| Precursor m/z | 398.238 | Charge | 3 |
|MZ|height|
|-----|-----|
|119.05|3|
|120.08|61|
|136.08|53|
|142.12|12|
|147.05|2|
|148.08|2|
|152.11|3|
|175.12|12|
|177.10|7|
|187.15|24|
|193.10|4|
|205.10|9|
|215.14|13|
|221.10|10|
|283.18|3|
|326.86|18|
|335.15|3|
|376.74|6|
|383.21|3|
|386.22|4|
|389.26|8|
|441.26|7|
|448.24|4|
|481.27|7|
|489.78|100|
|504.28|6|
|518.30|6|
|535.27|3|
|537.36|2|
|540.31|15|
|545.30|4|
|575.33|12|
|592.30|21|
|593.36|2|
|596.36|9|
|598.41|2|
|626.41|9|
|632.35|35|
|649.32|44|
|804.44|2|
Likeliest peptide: ITPERPLPNR
Conf.: confident
Modifications: none | Chemical formula: C52H89N17O15 | Monoisotopic mass: 1191.6724 Da | Precursor neutral mass: 1191.692 Da | Order not fixed by the main ion series: P6-L7, P8-N9
Peak identities: 175.12 -> y1 +R; 386.22 -> y3 +PN; 596.36 -> y5 +PL; 376.74 -> y6^2+ +R; 441.26 -> y7^2+ +E; 489.78 -> y8^2+ +P; 326.86 -> y8^3+; 540.31 -> y9^2+ +T; 215.14 -> b2 +IT; 481.27 -> y8-NH3^2+; 187.15 -> a2; 383.21 -> internal PER
Probable co-eluting peptide: FGGSIC[Carbamidomethyl]R (2+), giving 205.10 -> b2; 335.15 -> y2; 448.24 -> y3; 535.27 -> y4; 592.30 -> y5; 649.32 -> y6

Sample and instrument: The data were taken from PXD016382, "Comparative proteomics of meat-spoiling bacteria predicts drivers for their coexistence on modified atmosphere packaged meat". Proteins were cut into peptides with trypsin. Spectra were acquired by HCD fragmentation; the instrument was Q Exactive HF-X.